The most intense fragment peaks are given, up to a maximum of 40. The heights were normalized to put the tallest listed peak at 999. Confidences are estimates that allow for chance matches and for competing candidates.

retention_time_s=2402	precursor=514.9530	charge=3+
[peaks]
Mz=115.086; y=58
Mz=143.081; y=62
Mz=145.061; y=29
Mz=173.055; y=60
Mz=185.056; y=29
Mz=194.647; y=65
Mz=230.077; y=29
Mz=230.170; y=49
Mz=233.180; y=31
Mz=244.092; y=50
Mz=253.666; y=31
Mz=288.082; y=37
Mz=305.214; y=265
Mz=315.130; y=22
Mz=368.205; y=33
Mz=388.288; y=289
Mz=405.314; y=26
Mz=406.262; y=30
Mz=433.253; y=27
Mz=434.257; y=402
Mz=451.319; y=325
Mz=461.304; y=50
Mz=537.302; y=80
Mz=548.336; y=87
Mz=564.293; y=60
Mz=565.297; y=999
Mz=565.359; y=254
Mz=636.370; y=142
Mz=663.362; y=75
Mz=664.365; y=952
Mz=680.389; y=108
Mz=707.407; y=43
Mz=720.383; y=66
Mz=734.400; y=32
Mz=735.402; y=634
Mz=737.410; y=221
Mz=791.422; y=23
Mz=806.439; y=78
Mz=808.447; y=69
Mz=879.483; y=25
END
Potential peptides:
1. (tmtpro)-EMVAAGDNK(tmtpro) [confident]
Monoisotopic mass: 1541.8369 Da
Precursor mass error: +0.2 ppm
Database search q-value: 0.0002
Protein match: Glutaminase kidney isoform, mitochondrial (Gls, P13264)
Position in protein: 127-135
Organism: Rattus norvegicus
Peaks accounted for: 115.086: internal AA-CO, 143.081: internal AA, 145.061: internal GD-CO, 173.055: internal GD, 230.077: internal DN, 244.092: internal AGD, 305.214: whole tag, 315.130: internal AAGD, 406.262: a1, 434.257: b1, 451.319: y1, 537.302: a2, 548.336: y2-NH3, 565.297: b2, 565.359: y2, 636.370: a3, 663.362: y3-NH3, 664.365: b3, 680.389: y3, 707.407: a4, 720.383: y4-NH3, 735.402: b4, 737.410: y4, 791.422: y5-NH3, 806.439: b5, 808.447: y5, 879.483: y6

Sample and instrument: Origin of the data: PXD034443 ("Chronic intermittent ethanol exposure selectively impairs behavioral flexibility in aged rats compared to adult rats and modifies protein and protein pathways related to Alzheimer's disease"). The sample comes from Rattus norvegicus. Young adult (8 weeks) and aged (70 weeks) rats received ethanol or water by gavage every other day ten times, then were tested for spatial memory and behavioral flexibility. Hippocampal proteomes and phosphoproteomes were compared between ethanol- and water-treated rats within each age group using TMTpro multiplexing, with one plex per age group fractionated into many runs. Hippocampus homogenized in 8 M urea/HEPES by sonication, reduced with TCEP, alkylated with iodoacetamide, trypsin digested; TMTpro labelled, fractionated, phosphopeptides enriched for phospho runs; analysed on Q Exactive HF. Recorded for this sample: material: hippocampus; time: aged (70 weeks old at start); tmt mix: ethanol gavage and water gavage rats; fraction: 21. Proteins were cut into peptides with trypsin. MS/MS acquired on Q Exactive HF.